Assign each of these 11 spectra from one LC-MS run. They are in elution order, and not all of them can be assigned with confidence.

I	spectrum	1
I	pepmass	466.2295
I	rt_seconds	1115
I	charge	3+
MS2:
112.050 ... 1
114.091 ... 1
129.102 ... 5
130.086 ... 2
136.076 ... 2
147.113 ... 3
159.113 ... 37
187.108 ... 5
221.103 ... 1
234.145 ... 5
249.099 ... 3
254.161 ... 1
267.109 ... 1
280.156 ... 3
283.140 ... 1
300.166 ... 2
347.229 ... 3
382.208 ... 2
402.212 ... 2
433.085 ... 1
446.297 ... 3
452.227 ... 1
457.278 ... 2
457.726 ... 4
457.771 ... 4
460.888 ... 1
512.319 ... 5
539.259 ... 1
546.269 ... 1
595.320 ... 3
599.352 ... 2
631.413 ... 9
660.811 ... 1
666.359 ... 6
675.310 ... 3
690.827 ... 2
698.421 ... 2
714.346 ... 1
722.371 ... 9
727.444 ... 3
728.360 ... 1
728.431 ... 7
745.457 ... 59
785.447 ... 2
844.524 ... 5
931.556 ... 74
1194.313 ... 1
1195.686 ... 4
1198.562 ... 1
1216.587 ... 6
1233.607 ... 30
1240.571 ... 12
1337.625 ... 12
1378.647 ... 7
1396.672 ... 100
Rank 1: RPYEENRGRGY, 90%
Precursor mass error: +1.7 ppm
Residues whose order the peaks leave open: Y3-E4, N6-R7, G8-Y11
Fragment assignments:
136.076	immonium Y
254.161	b2
452.227	y4
546.269	b4
675.310	b5
722.371	y6
1198.562	b10-NH3
1240.571	y10
1396.672	parent
Likely co-fragmented peptide: SVNGKVLSK/2 at m/z 466.28, with y1 147.113, b2 187.108, y2 234.145, y3 347.229, y4 446.297, y6 631.413, b7 698.421, y7 745.457, b8 785.447, y8 844.524

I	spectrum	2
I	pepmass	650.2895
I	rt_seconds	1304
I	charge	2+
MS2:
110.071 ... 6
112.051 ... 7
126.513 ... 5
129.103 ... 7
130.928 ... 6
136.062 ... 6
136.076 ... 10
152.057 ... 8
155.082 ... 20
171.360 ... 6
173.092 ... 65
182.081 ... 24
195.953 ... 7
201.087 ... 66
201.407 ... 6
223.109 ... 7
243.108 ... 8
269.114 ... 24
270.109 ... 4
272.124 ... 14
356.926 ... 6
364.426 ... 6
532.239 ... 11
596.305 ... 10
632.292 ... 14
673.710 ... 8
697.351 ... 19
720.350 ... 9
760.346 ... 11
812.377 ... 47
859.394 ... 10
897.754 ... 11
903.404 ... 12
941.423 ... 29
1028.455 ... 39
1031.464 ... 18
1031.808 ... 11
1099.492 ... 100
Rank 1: AEASEDTKAQSY, 99%
Precursor mass error: +1.4 ppm
Residues whose order the peaks leave open: A1-E2, K8-A9
Fragment assignments:
136.076	immonium Y
173.092	a2
182.081	y1
201.087	b2
269.114	y2
272.124	b3
596.305	y5
697.351	y6
812.377	y7
903.404	b9
941.423	y8
1028.455	y9
1031.464	b10
1099.492	y10

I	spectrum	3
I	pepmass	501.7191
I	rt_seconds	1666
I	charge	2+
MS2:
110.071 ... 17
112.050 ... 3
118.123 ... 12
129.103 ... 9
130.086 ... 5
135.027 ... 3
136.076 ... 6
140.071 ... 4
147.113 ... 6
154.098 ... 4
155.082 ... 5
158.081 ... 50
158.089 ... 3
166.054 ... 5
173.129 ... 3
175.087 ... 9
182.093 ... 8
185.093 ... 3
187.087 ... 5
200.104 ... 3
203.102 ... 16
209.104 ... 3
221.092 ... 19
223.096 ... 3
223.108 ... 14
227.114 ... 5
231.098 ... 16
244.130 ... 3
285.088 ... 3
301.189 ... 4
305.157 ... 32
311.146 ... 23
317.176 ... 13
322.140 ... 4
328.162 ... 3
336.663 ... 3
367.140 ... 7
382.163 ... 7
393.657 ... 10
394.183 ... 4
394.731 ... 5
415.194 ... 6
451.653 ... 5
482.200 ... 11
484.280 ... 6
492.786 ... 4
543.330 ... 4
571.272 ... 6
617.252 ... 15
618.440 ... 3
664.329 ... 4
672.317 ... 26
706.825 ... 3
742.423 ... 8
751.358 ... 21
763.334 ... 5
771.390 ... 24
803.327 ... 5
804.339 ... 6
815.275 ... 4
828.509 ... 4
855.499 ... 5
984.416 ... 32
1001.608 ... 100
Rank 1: QAWDSSTAH, 90%
Precursor mass error: +3.4 ppm
Residues whose order the peaks leave open: Q1-A2, D4-S5, A8-H9
Fragment assignments:
110.071	immonium H
182.093	b2-H2O
200.104	b2
209.104	y2-H2O
227.114	y2
328.162	y3
415.194	y4
617.252	y6
803.327	y7

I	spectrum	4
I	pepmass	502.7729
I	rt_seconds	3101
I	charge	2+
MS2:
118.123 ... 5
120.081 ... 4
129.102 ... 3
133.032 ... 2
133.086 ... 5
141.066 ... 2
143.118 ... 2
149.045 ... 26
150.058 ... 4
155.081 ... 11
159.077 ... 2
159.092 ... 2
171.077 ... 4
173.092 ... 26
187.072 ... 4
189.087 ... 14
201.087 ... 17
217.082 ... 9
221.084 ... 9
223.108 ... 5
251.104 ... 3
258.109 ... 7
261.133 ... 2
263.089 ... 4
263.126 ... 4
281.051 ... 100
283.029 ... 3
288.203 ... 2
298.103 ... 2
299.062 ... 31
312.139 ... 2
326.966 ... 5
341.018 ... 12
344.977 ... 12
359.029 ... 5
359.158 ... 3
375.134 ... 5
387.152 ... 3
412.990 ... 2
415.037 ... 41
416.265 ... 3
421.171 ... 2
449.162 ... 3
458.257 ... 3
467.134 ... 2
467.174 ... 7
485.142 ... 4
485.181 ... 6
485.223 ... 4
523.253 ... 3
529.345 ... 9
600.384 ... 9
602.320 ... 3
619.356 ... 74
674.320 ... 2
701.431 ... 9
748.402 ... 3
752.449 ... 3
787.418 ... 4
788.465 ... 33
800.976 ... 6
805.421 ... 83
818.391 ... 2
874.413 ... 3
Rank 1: SESTALQRL, 90%
Precursor mass error: +1.4 ppm
Residues whose order the peaks leave open: S1-E2, R8-L9
Fragment assignments:
189.087	a2
217.082	b2
288.203	y2
387.152	b4-H2O
416.265	y3
529.345	y4
600.384	y5
701.431	y6
788.465	y7
Likely co-fragmented peptide: AEGEPRYAL/2 at m/z 503.25, with b2 201.087, b3 258.109, y5 619.356, y6 748.402, y7 805.421

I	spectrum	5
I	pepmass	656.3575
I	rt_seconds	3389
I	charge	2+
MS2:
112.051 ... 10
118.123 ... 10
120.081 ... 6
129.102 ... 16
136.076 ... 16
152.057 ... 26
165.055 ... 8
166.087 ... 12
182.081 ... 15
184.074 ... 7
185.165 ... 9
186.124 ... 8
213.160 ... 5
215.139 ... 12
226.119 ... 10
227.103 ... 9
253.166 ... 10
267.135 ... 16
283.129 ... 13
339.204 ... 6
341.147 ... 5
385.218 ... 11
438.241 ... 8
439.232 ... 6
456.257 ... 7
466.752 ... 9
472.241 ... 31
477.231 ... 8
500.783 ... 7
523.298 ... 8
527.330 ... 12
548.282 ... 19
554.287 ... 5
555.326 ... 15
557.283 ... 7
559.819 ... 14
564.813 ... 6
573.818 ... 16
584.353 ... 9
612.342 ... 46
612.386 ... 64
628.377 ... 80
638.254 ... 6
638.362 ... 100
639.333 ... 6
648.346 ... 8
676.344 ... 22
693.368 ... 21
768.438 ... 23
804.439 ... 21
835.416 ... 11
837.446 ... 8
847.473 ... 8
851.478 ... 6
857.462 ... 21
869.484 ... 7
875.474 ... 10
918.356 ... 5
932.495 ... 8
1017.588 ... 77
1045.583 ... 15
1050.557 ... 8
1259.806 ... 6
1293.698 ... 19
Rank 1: RYVEQKAGITF, 99%
Precursor mass error: +1.6 ppm
Residues whose order the peaks leave open: R1-E4
Fragment assignments:
120.081	immonium F
136.076	immonium Y
166.087	y1
267.135	y2
385.218	internal-QKAG
438.241	b7 2+
466.752	b8 2+
523.298	b9 2+
548.282	b4
564.813	b10-H2O 2+
573.818	b10 2+
648.346	a5
676.344	b5
804.439	b6
857.462	b7-H2O
875.474	b7
932.495	b8
1017.588	a9
1045.583	b9

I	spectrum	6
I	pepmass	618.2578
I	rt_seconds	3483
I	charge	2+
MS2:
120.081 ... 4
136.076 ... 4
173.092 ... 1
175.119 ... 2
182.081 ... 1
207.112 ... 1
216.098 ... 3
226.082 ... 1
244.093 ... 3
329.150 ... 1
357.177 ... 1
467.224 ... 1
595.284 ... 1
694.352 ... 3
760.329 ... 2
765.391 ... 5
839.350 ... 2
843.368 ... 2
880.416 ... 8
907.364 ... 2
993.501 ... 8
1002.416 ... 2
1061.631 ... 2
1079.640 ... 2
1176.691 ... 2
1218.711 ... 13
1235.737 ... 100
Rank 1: KEMNDAAM(+15.99)FY, 90%
Precursor mass error: +1.0 ppm
Residues whose order the peaks leave open: K1-A7
Fragment assignments:
120.081	immonium F
136.076	immonium Y
182.081	y1
329.150	y2
760.329	b7
843.368	b8-CH4SO
907.364	b8
Likely co-fragmented peptide: NELDAVQREY/2 at m/z 618.80, with b2 244.093, b3 357.177, y3 467.224, y4 595.284, y5 694.352, y6 765.391, y7 880.416, y8 993.501

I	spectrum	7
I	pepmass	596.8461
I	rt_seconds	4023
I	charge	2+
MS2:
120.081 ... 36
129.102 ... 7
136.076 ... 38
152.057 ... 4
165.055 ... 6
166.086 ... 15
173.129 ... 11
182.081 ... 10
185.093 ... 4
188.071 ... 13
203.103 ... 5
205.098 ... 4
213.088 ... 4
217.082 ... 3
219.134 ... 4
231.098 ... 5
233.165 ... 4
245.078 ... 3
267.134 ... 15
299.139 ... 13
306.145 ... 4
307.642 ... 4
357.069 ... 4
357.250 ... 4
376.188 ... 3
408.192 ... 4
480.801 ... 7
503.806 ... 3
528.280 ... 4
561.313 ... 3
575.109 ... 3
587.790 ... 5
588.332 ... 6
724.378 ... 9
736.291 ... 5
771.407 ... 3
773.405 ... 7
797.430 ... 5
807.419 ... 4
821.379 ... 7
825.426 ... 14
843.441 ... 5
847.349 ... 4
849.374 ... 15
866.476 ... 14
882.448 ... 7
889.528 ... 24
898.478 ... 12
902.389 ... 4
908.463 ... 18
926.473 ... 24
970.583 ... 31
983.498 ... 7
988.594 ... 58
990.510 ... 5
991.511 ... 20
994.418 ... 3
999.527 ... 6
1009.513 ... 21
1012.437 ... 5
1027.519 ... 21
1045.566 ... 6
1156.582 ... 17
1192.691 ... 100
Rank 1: REFKLSKVW, 80%
Fragment assignments:
120.081	immonium F
205.098	y1
561.313	b4
588.332	parent-NH3 2+
889.528	b7
970.583	b8-H2O
988.594	b8
1192.691	parent
Likely co-fragmented peptide: YYIRGATTTF/2 at m/z 596.80, with y1 166.086, y2 267.134, b6 724.378, b7 825.426, y8 866.476, b8 926.473, b9 1027.519

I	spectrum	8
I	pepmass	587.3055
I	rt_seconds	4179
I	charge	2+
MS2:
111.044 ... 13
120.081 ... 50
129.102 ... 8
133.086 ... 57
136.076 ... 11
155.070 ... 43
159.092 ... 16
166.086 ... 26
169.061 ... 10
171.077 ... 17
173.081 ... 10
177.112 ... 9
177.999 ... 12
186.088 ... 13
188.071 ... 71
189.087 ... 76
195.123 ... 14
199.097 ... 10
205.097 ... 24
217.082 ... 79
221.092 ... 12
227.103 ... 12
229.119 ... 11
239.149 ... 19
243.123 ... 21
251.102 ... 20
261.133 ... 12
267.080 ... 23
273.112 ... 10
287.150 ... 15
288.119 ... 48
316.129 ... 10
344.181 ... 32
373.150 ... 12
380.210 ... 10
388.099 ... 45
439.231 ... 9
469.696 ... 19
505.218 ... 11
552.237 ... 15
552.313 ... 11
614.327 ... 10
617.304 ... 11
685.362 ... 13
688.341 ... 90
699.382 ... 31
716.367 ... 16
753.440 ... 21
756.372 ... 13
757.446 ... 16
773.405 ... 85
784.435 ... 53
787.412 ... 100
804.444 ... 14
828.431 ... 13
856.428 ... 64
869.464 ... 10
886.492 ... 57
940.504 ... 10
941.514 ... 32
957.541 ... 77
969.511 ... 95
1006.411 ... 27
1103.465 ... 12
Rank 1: SEALGRAVGQW, 99%
Precursor mass error: +2.2 ppm
Residues whose order the peaks leave open: S1-E2, G5-R6, G9-Q10
Fragment assignments:
159.092	immonium W
189.087	a2
205.097	y1
217.082	b2
288.119	b3
316.129	y2-NH3
373.150	y3-NH3
614.327	b6
685.362	b7
756.372	y7-NH3
773.405	y7
784.435	b8
869.464	y8-NH3
886.492	y8
940.504	y9-NH3
941.514	a10
969.511	b10
Likely co-fragmented peptide: SEEEFLRTY/2 at m/z 587.28, with y3 439.231, y4 552.313, y5 699.382, y6 828.431

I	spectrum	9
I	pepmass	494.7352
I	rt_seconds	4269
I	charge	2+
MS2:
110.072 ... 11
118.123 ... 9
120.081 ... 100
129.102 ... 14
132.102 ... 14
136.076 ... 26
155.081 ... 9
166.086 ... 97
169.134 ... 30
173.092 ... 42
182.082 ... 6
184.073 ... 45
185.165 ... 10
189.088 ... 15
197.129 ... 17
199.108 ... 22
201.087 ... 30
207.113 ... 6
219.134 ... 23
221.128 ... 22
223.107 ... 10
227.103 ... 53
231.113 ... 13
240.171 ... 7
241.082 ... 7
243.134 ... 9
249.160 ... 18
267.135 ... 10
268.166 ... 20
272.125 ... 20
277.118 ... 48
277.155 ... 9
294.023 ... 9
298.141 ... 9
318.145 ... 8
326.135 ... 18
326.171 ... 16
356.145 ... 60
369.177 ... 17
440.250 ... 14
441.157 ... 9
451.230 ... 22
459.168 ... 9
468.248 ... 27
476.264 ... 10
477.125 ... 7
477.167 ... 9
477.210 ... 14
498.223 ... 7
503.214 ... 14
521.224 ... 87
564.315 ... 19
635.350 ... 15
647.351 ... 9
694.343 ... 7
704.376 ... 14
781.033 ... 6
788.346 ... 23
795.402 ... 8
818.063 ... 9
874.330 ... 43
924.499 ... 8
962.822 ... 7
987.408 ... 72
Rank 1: AEAPVPEEF, 99%
Precursor mass error: +0.9 ppm
Residues whose order the peaks leave open: A1-E2, P6-E7
Fragment assignments:
120.081	immonium F
166.086	y1
173.092	a2
201.087	b2
268.166	internal-APV
272.125	b3
277.118	y2-H2O
298.141	internal-EAP
326.171	internal-VPE
356.145	internal-PEE
369.177	b4
440.250	a5
468.248	b5
503.214	y4-H2O
521.224	y4
694.343	b7

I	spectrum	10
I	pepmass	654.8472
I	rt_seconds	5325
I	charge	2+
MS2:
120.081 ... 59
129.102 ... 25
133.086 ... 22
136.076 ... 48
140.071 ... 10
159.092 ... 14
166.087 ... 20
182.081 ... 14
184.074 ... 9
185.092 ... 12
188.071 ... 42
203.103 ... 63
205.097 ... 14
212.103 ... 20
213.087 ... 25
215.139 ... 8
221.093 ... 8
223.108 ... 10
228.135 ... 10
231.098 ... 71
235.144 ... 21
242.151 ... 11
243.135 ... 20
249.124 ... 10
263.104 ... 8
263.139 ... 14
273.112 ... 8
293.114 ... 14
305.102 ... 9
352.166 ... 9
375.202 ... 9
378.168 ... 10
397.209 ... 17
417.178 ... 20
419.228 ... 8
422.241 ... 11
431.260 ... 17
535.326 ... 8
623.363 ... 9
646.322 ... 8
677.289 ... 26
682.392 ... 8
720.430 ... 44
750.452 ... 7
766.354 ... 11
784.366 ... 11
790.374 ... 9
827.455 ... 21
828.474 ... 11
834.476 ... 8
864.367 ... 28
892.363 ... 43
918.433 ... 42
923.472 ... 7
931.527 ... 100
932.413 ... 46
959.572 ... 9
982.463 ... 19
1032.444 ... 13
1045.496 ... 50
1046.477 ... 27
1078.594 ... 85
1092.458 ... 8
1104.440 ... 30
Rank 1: TEFPNPLISKY, 99%
Precursor mass error: +2.8 ppm
Residues whose order the peaks leave open: T1-E2, P6-I8, S9-K10
Fragment assignments:
120.081	immonium F
136.076	immonium Y
182.081	y1
203.103	a2
213.087	b2-H2O
231.098	b2
378.168	b3
397.209	y3
422.241	internal-PNPL
535.326	internal-PNPLI
720.430	y6
834.476	y7
931.527	y8
1078.594	y9

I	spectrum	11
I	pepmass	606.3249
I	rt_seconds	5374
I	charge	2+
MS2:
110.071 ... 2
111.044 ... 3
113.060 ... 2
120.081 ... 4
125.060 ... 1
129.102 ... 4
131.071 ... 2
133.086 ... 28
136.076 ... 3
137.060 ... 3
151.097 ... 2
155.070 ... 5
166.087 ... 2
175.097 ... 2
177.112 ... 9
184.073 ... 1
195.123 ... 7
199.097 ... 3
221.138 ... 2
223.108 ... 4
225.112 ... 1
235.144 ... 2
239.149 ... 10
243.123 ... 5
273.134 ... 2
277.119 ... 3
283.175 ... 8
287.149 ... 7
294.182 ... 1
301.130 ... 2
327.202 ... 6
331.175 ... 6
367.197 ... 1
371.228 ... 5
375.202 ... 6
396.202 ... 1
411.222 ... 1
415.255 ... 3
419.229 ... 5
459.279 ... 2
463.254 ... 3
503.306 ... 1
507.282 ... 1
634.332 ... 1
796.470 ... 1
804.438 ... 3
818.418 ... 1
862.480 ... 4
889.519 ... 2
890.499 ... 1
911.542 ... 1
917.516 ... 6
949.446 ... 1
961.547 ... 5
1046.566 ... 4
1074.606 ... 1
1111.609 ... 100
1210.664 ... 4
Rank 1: SYVQRVALEF, 90%
Precursor mass error: +0.5 ppm
Residues whose order the peaks leave open: S1-Y2, Q4-R5, V6-A7
Fragment assignments:
120.081	immonium F
136.076	immonium Y
166.087	y1
223.108	a2
277.119	y2-H2O
634.332	b5
804.438	b7
862.480	y7
917.516	b8
961.547	y8
1046.566	b9

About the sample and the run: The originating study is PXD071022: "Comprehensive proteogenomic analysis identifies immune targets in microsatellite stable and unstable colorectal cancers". The origin of the sample is Homo sapiens. The sample: material: primary tumor tissue (sigmoid colon); clinical group: colon adenocarcinoma; extract: HLA class I peptides (W6/32 immunoprecipitation). There was no protease digestion in this experiment. Instrument: Orbitrap Ascend.